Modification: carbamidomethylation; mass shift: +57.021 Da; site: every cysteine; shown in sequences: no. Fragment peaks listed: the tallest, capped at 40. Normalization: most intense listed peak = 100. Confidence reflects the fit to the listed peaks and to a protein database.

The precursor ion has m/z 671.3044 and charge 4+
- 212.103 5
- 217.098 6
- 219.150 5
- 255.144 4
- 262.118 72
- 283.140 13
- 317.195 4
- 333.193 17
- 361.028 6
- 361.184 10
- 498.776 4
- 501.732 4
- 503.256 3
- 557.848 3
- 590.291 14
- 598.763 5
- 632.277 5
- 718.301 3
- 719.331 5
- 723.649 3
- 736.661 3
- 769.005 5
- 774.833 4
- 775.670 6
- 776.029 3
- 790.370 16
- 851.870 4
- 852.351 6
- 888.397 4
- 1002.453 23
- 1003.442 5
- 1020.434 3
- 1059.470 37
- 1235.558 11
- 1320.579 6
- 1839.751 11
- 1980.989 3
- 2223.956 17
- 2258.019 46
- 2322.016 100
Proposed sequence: GGFVPGGASLHNTM[+15.9949]SGHGPDAESGEAAR [90%]
Molecular formula: C110H168N36O41S
Monoisotopic mass: 2681.1888 Da
Intensity explained: 80%
Cleavages seen: 13 of 27
Precursor neutral mass: 2681.188 Da
Annotation: 212.103: internal-PGG | 262.118: b3+ | 283.140: internal-PGGA | 317.195: y3+ | 333.193: a4+ | 361.184: b4+ | 501.732: y10++ | 503.256: y5+ | 590.291: y6+ | 598.763: y12++ | 719.331: y7+ | 790.370: y8+ | 851.870: y17++ | 1002.453: y10+ | 1020.434: y20++ | 1059.470: y11+ | 1235.558: y13-H2O+ | 1839.751: y18+ | 2258.019: y24-CH4SO+ | 2322.016: y24+

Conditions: The sample is from Verticillium dahliae JR2. Sample details: strain: JR2; material: mycelium; medium: simulated xylem medium; time: 2 days; extract: GFP pull-down eluate. Proteins were cut into peptides with trypsin. The mass spectrometer used for acquisition was Q Exactive HF. Note that fragments of known charge are reported as if singly charged.